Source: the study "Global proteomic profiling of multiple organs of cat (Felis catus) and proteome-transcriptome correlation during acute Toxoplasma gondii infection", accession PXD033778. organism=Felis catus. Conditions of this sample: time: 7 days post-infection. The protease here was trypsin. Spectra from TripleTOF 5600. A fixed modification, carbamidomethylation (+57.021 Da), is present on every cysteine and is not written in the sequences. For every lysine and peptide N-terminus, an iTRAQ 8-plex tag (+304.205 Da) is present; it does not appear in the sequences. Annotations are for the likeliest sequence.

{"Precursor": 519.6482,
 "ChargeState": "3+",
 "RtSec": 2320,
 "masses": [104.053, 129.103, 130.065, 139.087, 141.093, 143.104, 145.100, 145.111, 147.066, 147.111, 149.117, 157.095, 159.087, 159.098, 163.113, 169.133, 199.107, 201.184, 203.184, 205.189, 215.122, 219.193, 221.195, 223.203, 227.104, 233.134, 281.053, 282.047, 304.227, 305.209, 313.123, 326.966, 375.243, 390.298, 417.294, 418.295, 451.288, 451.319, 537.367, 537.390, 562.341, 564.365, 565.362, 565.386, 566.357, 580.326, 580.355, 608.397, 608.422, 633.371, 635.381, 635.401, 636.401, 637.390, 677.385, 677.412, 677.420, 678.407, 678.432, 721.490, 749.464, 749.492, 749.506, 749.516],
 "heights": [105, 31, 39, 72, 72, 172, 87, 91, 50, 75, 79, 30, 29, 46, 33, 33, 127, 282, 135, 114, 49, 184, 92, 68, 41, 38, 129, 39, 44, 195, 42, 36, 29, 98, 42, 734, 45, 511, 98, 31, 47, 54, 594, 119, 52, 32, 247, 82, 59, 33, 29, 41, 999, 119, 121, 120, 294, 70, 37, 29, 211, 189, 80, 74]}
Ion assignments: 104.053 -> imm(M) | 199.107 -> PE-CO internal | 227.104 -> PE internal | 305.209 -> cleaved tag | 390.298 -> a1 | 418.295 -> b1 | 451.319 -> y1 | 537.367 -> a2 | 562.341 -> y2-H2O | 565.362 -> b2 | 580.355 -> y2 | 608.397 -> a3 | 636.401 -> b3 | 677.412 -> y3 | 721.490 -> a4 | 749.492 -> b4
Leading candidate: IFALMPEK
Certainty: very high, 99%
Calculated monoisotopic mass: 1555.9257 Da
Precursor mass error: -1.9 ppm
Matched intensity: 53%
Cleavages seen: 7 of 7
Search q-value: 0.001
Source protein: Small ribosomal subunit protein mS39 (PTCD3, A0ABI7VZY3)
Organism: Felis catus
Order taken from the database: none